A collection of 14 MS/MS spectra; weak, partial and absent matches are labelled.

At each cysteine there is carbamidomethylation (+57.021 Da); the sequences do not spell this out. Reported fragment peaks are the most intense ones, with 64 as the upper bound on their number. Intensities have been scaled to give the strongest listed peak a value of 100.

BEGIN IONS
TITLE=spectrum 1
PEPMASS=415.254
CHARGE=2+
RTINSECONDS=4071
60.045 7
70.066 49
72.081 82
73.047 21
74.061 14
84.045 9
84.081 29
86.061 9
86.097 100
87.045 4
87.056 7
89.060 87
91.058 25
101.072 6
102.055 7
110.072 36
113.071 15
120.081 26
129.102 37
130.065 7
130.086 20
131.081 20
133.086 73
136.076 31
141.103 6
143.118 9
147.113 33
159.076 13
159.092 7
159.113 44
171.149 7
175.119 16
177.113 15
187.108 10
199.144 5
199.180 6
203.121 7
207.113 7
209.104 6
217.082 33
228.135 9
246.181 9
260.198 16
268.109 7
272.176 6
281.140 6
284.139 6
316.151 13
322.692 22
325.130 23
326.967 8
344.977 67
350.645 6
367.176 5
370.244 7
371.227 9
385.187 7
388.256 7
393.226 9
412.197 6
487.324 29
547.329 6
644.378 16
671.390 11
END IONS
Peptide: unidentified
Precursor neutral mass: 828.493 Da

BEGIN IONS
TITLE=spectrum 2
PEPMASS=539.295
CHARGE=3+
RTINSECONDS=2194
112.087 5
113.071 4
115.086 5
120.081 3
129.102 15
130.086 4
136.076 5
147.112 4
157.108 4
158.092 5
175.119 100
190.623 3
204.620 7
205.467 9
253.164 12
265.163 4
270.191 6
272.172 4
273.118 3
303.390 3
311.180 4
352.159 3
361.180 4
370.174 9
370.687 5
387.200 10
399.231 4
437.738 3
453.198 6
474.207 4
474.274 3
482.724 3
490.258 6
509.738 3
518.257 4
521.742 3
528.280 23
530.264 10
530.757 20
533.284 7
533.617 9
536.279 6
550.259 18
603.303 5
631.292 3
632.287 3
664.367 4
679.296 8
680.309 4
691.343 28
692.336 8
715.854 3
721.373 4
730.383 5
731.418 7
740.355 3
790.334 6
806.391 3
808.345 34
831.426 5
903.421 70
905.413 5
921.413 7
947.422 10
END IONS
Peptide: RGPPPPPTASEPTRR
Match confidence: less likely
Also possible: n/a
Precursor neutral mass: 1614.863 Da
Interpreted peaks:
112.087: R-NH3 immonium
157.108: y1-H2O
158.092: y1-NH3
175.119: y1
204.620: b4^2+
265.163: y4^2+
311.180: b3
533.284: p-H2O^3+
533.617: p-NH3^3+
721.373: b14^2+
730.383: y14^2+

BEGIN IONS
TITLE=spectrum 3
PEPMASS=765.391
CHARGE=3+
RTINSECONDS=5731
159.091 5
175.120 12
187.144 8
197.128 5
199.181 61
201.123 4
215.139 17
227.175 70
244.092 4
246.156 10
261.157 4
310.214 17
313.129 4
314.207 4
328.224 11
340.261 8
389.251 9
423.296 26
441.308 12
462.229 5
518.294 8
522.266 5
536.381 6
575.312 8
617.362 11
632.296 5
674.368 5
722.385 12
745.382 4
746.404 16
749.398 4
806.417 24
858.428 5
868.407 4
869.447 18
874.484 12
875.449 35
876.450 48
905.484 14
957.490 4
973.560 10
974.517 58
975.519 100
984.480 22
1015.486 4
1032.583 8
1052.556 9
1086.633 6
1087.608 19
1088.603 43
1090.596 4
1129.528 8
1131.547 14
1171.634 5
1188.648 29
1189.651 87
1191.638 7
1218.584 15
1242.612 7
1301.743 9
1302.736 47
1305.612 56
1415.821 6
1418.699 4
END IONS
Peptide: no confident match
Precursor neutral mass: 2293.151 Da

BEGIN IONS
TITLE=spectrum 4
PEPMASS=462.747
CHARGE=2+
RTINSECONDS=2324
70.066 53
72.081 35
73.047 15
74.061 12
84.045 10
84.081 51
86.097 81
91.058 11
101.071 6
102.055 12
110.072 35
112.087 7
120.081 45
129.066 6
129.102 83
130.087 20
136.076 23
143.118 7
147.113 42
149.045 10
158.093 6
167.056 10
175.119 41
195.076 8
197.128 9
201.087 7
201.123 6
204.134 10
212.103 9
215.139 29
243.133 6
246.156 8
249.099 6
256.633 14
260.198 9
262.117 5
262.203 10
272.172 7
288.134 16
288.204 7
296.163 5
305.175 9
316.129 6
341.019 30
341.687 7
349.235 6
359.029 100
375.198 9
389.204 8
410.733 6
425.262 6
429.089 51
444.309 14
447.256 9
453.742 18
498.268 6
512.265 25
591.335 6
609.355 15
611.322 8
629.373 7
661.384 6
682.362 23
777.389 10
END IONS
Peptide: no confident match
Precursor neutral mass: 923.479 Da

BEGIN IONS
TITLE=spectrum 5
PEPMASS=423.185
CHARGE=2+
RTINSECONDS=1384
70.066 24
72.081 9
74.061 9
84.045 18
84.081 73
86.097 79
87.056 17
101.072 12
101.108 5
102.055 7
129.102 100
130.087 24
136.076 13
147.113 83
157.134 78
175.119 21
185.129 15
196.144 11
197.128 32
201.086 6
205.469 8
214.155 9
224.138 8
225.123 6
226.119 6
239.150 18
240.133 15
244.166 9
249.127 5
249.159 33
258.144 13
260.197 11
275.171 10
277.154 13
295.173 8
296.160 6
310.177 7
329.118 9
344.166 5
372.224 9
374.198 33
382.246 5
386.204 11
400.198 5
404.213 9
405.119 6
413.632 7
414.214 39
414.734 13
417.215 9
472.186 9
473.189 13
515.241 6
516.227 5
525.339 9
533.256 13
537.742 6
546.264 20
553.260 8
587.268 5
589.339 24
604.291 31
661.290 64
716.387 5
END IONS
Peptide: no reliable match
Precursor neutral mass: 844.355 Da

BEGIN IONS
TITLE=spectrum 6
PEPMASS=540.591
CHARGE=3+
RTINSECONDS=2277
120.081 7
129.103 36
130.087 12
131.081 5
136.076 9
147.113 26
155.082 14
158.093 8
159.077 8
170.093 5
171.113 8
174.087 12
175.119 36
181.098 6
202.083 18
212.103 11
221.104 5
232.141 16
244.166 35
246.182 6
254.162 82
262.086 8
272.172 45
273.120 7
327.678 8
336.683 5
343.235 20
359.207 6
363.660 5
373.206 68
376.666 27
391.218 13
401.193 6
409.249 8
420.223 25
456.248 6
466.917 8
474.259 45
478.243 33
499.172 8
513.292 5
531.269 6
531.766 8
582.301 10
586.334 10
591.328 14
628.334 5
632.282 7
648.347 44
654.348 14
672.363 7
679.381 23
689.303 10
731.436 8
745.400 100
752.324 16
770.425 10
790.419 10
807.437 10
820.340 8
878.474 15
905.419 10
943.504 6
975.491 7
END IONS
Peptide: none found
Precursor neutral mass: 1618.751 Da

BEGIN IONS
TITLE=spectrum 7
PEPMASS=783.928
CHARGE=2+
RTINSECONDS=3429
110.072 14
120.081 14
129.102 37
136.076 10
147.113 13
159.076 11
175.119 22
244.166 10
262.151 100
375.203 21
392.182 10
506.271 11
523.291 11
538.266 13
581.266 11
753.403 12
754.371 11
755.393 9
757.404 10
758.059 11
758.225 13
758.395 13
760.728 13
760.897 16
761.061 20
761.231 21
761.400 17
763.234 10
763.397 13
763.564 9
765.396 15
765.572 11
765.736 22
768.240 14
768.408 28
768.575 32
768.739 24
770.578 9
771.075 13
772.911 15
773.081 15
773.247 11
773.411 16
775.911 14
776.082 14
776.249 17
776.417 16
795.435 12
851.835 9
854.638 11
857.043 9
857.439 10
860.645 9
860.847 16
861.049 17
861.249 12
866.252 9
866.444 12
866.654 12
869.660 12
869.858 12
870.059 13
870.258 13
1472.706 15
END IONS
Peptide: unknown
Precursor neutral mass: 1565.841 Da

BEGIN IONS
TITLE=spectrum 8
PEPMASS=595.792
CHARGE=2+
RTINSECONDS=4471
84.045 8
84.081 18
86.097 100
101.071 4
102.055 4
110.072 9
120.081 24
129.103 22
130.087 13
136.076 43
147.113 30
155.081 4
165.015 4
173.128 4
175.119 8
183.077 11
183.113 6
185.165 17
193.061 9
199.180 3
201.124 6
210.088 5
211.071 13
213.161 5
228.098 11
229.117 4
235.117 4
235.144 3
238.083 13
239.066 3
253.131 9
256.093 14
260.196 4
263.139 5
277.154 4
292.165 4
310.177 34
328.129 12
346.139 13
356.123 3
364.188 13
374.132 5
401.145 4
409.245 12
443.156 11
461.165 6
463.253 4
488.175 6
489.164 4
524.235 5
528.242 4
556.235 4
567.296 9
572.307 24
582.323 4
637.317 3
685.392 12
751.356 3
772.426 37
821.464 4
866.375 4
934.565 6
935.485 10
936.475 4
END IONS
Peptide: unassigned
Precursor neutral mass: 1189.569 Da

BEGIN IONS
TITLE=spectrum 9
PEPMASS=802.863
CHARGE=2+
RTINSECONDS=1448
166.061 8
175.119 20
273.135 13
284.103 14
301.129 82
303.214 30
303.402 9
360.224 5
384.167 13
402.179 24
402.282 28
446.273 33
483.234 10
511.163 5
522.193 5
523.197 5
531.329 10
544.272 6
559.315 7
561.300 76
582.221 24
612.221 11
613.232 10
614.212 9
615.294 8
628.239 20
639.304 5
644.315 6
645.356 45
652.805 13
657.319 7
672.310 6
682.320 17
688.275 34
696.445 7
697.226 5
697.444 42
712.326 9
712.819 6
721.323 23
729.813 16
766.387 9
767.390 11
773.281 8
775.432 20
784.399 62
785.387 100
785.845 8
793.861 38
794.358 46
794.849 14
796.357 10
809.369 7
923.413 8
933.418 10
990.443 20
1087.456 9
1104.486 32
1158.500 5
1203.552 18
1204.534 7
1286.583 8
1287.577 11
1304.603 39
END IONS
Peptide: no reliable match
Precursor neutral mass: 1603.711 Da

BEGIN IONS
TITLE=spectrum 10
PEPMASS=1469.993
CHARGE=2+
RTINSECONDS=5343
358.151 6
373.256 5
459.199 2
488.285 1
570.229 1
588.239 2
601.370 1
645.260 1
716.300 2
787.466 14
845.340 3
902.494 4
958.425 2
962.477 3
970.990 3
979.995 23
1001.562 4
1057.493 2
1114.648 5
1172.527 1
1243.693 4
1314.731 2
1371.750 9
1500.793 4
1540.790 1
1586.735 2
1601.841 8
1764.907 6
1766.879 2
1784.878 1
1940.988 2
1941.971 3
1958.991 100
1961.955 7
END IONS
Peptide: unknown
Precursor neutral mass: 2937.971 Da

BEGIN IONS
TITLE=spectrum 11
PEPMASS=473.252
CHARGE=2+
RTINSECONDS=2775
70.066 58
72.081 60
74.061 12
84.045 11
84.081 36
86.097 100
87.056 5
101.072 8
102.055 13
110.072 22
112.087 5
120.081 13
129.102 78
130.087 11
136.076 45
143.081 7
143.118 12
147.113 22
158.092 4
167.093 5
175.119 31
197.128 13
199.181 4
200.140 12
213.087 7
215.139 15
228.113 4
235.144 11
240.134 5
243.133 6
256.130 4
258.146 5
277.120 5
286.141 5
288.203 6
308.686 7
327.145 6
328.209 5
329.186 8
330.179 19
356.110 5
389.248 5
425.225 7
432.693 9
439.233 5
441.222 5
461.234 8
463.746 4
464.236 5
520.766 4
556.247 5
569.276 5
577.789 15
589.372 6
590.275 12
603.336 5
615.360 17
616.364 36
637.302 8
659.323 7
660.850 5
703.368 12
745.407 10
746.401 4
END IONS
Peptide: ELLENAEK
Match confidence: about even
Also possible: n/a
Precursor neutral mass: 944.489 Da
Interpreted peaks:
84.045: E-H2O immonium
84.081: K-NH3 immonium
86.097: L/I immonium
87.056: N immonium
102.055: a1
129.102: y1-H2O
130.087: y1-NH3
147.113: y1
215.139: a2
243.133: b2
258.146: y2-H2O
461.234: y4
464.236: p-H2O^2+
590.275: y5
703.368: y6

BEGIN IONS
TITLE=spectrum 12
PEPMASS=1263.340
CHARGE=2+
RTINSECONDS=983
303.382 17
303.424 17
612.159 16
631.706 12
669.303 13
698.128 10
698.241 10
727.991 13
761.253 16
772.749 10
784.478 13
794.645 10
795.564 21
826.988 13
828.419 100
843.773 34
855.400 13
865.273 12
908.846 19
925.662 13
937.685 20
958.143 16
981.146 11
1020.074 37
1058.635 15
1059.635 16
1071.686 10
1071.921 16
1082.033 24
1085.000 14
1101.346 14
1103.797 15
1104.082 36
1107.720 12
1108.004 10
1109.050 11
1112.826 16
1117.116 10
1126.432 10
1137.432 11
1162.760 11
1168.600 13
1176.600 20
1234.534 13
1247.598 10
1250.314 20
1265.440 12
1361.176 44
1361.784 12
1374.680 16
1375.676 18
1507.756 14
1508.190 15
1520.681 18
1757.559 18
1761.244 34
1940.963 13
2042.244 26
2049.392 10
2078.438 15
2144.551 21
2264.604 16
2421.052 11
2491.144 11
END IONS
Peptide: unknown
Precursor neutral mass: 2524.665 Da

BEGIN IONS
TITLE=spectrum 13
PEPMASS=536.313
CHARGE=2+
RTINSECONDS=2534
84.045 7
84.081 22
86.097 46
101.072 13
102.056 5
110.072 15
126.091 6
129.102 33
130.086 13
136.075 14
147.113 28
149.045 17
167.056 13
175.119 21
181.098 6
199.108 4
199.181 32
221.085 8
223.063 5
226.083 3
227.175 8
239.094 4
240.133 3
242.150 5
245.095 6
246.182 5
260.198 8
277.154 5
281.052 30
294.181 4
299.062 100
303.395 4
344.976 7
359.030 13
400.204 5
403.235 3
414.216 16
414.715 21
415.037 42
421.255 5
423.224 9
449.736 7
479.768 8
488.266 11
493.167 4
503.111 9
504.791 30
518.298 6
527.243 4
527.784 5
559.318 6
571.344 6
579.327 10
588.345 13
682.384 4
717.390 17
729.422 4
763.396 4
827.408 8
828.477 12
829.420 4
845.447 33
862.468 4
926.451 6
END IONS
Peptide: LIQEGKLDR
Match confidence: highly likely
Also possible: n/a
Calculated mass: 1070.6084 Da
Precursor neutral mass: 1070.611 Da
Order taken from the database: G5-K6, L7-D8
Interpreted peaks:
84.045: E-H2O immonium
84.081: K-NH3 immonium
86.097: L/I immonium
101.072: Q immonium
102.056: E immonium
175.119: y1
199.181: a2
227.175: b2
403.235: y3
414.216: y7-H2O^2+
414.715: y7-NH3^2+
423.224: y7^2+
479.768: y8^2+
588.345: y5
717.390: y6
845.447: y7

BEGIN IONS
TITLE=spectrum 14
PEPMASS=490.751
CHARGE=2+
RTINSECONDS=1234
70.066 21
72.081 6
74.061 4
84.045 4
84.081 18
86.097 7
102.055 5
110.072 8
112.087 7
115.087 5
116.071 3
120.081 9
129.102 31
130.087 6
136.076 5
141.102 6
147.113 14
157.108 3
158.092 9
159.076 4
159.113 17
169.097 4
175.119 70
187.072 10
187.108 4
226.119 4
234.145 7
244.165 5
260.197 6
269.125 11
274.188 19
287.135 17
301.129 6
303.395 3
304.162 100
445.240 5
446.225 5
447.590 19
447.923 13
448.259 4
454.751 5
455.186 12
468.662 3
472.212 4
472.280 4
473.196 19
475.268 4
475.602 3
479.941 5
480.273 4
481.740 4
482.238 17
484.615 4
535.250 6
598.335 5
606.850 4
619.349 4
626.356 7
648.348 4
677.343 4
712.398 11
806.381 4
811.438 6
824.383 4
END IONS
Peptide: no reliable match
Precursor neutral mass: 979.487 Da

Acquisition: Sampled organism(s): Homo sapiens. Recorded for this sample: material: anti-Flag immunoprecipitate from whole-cell lysate; extract: Flag affinity pull-down, SDS-PAGE gel bands. Cleavage enzyme: trypsin. The spectra come from Q Exactive HF, and fragmentation was by HCD.